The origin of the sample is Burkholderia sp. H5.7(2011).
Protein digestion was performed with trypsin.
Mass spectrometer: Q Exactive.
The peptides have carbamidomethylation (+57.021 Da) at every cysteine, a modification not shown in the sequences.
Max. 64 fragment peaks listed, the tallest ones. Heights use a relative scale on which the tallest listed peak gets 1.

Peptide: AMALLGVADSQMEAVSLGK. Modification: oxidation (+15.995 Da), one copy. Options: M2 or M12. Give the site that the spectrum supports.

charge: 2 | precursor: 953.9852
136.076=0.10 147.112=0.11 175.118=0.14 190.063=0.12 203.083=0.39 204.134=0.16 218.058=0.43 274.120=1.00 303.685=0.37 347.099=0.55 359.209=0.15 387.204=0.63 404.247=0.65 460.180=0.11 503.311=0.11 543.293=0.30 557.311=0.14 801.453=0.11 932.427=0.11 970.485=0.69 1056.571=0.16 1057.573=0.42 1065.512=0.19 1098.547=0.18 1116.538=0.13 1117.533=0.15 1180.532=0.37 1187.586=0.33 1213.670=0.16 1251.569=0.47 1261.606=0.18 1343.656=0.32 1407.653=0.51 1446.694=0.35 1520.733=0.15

Placement on M12 fits b3+ at 274.120, b4+ at 387.204 and y14+ at 1407.653; placement on M2 does not. The modification is assigned to M12: AMALLGVADSQM[+15.9949]EAVSLGK.

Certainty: 0.99
Annotated peaks: 274.120 [b3+] | 404.247 [y4+] | 387.204 [b4+] | 1407.653 [y14+] | 1251.569 [y12+] | 203.083 [b2+] | 1180.532 [y11+] | 1187.586 [y12-CH4SO+] | 1065.512 [y10+] | 204.134 [y2+] | 1117.533 [y11-CH4SO+ isotope] | 1520.733 [y15+] | 359.209 [a4+] | 557.311 [b6+] | 1116.538 [y11-CH4SO+] | 503.311 [y5+] | 147.112 [y1+]